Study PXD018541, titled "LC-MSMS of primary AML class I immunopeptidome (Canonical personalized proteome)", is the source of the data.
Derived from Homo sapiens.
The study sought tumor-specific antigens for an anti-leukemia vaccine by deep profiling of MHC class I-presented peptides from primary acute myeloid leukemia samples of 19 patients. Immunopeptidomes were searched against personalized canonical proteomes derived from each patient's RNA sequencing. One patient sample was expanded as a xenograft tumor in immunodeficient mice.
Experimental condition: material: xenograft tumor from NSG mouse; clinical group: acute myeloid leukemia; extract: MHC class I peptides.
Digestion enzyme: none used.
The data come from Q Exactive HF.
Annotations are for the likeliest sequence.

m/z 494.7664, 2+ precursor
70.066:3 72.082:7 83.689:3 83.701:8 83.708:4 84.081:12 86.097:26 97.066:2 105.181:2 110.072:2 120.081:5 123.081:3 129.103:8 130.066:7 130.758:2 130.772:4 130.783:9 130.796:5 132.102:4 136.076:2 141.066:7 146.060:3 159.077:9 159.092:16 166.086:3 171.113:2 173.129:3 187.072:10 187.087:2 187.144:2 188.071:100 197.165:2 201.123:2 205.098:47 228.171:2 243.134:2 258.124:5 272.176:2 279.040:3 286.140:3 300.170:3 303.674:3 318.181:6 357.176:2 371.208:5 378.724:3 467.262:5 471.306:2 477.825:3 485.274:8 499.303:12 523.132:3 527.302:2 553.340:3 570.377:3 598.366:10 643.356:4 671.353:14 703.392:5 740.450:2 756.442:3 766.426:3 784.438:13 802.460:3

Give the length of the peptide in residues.
Peptide length = 8 residues.

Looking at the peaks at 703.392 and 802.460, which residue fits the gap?
For a gap of 99.068, the match is valine (V), with residue mass 99.068.

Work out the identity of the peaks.
205.10 y1 +W, 318.18 y2 +L, 703.39 y5 +KAW, 802.46 y6 +V, 187.07 b2 +GE, 286.14 b3 +V, 485.27 b5 +KA, 671.35 b6 +W, 784.44 b7 +L, 187.09 y1-H2O, 300.17 y2-H2O, 467.26 b5-H2O, 766.43 b7-H2O, 159.08 a2, 643.36 a6, 756.44 a7, 371.21 AWL internal, 499.30 KAWL internal, 72.08 imm V, 84.08 imm K-NH3, 86.10 imm L/I, 159.09 imm W

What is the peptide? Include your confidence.
GEVKAWLW
Match probability: 0.98